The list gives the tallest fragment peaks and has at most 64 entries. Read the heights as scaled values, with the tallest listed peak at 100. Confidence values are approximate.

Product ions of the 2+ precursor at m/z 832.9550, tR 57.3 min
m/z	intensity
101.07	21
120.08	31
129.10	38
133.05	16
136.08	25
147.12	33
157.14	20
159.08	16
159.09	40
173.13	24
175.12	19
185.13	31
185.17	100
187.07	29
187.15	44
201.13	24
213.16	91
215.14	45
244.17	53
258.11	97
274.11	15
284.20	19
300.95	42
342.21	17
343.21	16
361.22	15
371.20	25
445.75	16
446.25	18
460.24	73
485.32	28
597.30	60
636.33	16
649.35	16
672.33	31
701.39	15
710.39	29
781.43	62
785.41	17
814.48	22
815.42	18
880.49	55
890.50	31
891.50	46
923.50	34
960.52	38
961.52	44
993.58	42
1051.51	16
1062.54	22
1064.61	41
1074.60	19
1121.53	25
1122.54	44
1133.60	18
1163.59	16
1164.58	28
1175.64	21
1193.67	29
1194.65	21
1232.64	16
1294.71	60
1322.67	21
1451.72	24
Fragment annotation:
175.12 y1
460.24 y4
597.30 y5
710.39 y6
781.43 y7
880.49 y8
993.58 y9
1064.61 y10
1193.67 y11
1294.71 y12
187.07 b2
258.11 b3
371.20 b4
672.33 b7
785.41 b8
1175.64 y11-H2O
159.08 a2
343.21 a4
284.20 int. ALV
Leading candidate: DAAITEALVALHPMGR - 99%
Mass error: +14.3 ppm
Intensity explained: 36%
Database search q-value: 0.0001

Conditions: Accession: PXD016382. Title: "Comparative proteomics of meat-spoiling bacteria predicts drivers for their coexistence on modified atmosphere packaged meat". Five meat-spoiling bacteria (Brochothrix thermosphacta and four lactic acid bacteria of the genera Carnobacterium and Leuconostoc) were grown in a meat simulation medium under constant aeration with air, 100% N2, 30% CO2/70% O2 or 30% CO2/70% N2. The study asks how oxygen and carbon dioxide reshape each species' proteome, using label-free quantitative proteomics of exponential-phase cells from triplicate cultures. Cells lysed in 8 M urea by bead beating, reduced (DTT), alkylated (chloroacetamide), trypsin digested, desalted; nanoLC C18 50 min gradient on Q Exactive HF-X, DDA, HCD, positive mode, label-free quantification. The sample: material: bacterial cells; medium: meat simulation medium; time: exponential growth phase. For digestion, trypsin was used. The peptide ions were fragmented by HCD; the mass spectrometer was Q Exactive HF-X.